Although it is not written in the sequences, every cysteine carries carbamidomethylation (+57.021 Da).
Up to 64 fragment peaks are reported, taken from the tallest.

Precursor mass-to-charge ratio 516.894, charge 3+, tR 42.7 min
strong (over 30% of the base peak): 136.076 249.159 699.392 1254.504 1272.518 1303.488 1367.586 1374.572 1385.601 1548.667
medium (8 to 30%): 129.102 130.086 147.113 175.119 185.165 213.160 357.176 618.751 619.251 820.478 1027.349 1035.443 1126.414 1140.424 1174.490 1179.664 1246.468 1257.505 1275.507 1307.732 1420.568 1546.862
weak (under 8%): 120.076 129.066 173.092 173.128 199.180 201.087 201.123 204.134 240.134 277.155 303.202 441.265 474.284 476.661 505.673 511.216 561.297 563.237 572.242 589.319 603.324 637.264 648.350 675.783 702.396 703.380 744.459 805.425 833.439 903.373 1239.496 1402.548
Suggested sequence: YLECSALQQDGVK plus a calcium ion in place of two protons (+37.947 Da), site not determined
Confidence: 90%
Not ruled out: n/a
Taxon: Homo sapiens; Measured neutral mass: 1547.660 Da
Explained peaks: 136.076 Imm-Y, 1548.667 parent, 1303.488 b11, 249.159 a2, 1254.504 y11-H2O, 1385.601 y12, 1367.586 y12-H2O, 1374.572 a12, 1272.518 y11, 1246.468 b10, 129.102 y1-H2O, 130.086 y1-NH3, 147.113 y1, 511.216 parent-NH3+++, 303.202 y3, 572.242 y10++, 1402.548 b12, 563.237 y10-H2O++, 277.155 b2

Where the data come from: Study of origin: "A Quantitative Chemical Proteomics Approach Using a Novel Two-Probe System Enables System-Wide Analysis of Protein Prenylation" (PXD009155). The study's record names Homo sapiens and Mus musculus. The digest was prepared with trypsin. Acquired on Q Exactive.